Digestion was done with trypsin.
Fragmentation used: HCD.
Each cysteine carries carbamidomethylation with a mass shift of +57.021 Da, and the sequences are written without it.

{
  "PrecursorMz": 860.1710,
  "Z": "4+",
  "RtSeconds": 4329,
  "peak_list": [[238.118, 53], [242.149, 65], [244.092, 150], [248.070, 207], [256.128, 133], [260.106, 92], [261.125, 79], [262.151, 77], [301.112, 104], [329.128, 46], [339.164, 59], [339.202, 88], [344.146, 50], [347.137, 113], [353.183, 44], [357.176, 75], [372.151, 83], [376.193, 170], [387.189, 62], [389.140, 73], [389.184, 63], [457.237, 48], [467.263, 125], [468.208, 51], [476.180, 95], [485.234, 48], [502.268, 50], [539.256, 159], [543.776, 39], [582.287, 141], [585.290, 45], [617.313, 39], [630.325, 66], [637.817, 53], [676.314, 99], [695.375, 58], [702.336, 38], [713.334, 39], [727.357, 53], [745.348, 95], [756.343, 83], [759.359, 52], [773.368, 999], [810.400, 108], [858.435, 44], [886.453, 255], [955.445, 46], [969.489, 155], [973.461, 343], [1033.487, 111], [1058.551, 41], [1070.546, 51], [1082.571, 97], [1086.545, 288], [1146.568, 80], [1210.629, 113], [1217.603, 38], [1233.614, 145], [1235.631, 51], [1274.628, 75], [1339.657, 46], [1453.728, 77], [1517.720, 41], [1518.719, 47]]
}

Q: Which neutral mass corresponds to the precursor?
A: It comes to 3436.655 Da, via (m/z − 1.00728) × 4.

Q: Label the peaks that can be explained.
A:
262.15: y2
376.19: y3
539.26: y4
676.31: y5
773.37: y6
387.19: y6++
886.45: y7
1033.49: y8
1146.57: y9
1217.60: y10
1274.63: y11
637.82: y11++
702.34: y12++
1517.72: y13
759.36: y13++
261.13: b2
389.18: b3
502.27: b4
630.33: b5
745.35: b6
858.44: b7
973.46: b8
1086.55: b9
1233.61: b10
756.34: y6-NH3
969.49: y8-CH4SO
1082.57: y9-CH4SO
1210.63: y11-CH4SO
727.36: y13-CH4SO++
372.15: b3-NH3
485.23: b4-NH3
955.45: b8-H2O
1058.55: a9
242.15: internal-QL
244.09: internal-QD
248.07: internal-SC
260.11: internal-CV
301.11: internal-NEG
329.13: internal-VSC-H2O
339.20: internal-PQL
344.15: internal-DLD
347.14: internal-VSC
357.18: internal-LQD
467.26: internal-PQLQ
476.18: internal-SCVE
582.29: internal-PQLQD
695.38: internal-PQLQDL
1518.72: y13 13C

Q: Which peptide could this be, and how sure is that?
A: YPQLQDLDLFVSCVEINEGALM[+15.9949]LPHYNSR
Confidence: almost certain, 99%
Other contenders: none in contention

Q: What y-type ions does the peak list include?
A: y2, y3, y4, y5, y6, y7, y8, y9, y10, y11, y12 and y13.